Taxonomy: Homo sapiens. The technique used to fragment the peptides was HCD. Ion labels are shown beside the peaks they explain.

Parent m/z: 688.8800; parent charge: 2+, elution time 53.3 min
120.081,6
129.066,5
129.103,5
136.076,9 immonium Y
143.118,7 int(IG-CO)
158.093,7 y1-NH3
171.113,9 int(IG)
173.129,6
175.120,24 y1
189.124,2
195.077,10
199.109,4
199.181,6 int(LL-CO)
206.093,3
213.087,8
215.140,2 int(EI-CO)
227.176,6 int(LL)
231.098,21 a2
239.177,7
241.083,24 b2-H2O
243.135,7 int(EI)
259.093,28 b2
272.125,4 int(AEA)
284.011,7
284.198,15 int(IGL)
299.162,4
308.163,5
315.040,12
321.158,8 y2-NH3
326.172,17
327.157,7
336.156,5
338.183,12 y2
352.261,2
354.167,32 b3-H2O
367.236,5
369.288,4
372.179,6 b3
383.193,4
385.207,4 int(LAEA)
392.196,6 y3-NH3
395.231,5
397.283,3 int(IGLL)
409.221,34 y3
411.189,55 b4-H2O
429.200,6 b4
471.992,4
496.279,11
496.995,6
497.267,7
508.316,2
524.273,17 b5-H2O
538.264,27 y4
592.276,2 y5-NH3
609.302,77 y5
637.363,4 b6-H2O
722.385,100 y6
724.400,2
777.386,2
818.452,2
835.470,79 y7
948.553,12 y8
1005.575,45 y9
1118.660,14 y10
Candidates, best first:
  EEIGLLLAEAYR (confidence 99%)
Chemical formula: C62H101N15O20
Precursor mass error: +7.8 ppm
Matched intensity: 81%
Bond coverage: 10 of 11
Protein match: TBC1 domain family member 22B (TBC1D22B, Q9NU19)
Residues: 480-491
Protein's organism: Homo sapiens